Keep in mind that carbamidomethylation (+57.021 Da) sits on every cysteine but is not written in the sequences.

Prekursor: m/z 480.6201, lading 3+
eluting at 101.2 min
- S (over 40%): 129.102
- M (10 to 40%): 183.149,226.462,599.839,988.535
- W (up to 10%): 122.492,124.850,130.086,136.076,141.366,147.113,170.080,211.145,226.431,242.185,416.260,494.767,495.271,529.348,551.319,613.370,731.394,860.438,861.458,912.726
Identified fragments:
129.102,y1-H2O
130.086,y1-NH3
147.113,y1
242.185,b2
494.767,y8(2+)
551.319,y9(2+)
599.839,y10(2+)
731.394,y6
860.438,y7
988.535,y8
Best match: LKPIKELEDNLK (confidence 0.99)
Modified residues: none
Calculated mass: 1438.8395 Da
Intensity explained: 64%
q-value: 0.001

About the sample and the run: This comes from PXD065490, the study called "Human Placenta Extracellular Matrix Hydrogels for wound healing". Species sampled: Homo sapiens. Sample details: material: decellularized placental extracellular matrix. Digest: trypsin. The spectra were recorded on Orbitrap Exploris 480.